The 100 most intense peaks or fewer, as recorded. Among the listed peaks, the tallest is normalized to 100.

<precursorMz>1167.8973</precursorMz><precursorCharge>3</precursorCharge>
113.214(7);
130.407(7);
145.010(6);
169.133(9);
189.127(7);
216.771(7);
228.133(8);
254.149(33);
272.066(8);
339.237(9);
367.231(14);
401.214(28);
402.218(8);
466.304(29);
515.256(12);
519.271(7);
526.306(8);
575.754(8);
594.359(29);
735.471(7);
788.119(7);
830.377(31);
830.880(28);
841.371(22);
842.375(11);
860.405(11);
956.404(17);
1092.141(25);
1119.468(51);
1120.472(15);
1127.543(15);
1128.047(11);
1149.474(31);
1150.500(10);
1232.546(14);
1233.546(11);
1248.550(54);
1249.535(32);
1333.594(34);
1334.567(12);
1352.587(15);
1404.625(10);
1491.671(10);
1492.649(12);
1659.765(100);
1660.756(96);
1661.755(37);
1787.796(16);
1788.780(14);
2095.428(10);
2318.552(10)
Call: EC(+57.02)VGFEAVQEVPVGLVQPASATLYDYYNPER with an M+1 precursor (0.90)
Mods: carbamidomethylation on C2
Cleavages seen: 13 of 30
Precursor neutral mass: 3500.670 Da (M+1 peak)
Annotation: y3+ at 401.214; y4+ at 515.256; y6+ at 841.371; y7+ at 956.404; y8+ at 1119.468; y9+ at 1232.546; y10+ at 1333.594; y11+ at 1404.625; y12+ at 1491.671; y14+ at 1659.765; y14++ at 830.377; y15+ at 1787.796; b10+ at 1149.474; b11+ at 1248.550; b2-H2O+ at 272.066; int VQ at 228.133; int PVG at 254.149; int PVGL at 367.231; int PVGLVQ at 594.359; y3+ isotope at 402.218; y14++ isotope at 830.880; y6+ isotope at 842.375; y8+ isotope at 1120.472; y9+ isotope at 1233.546; y14+ isotope at 1660.756; y14+ 2nd isotope at 1661.755

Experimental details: Organism: Homo sapiens. Conditions of this sample: fraction: 09. Proteolytic enzyme: trypsin. Fragmentation: HCD.